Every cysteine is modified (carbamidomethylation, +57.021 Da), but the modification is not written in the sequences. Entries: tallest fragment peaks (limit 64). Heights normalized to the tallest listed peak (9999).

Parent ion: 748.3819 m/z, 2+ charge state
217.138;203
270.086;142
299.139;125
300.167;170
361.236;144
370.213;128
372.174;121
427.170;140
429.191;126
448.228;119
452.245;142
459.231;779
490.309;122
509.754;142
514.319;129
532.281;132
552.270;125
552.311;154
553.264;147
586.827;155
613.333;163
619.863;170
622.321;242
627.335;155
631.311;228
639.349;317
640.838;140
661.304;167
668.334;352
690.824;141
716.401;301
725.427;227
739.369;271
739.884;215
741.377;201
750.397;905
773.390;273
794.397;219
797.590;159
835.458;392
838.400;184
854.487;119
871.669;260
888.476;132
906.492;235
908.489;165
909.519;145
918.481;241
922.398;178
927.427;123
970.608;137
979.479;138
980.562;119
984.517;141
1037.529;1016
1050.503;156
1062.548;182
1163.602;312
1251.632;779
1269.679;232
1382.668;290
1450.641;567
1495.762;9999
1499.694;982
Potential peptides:
1. LMDVMAKEMLTK[+86.0368]	doubtful, 30%
2. LMDVMAK[+86.0368]EMLTK	doubtful, 10%
The fragments leave the site open.
Fragment matches (best match): a2 = 217.138, b4 = 459.231, b6 = 661.304, precursor-H2O++ = 739.369, y6 = 835.458, y7-H2O = 888.476, y7 = 906.492, y8 = 1037.529, y10 = 1251.632, y11 = 1382.668, precursor = 1495.762

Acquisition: The analysed material came from Mus musculus. Recorded for this sample: material: kidney. Digestion of the proteins employed trypsin. Analysis was carried out on timsTOF Pro. The peak lists were processed by MaxQuant, which moves fragments of known charge to their 1+ m/z.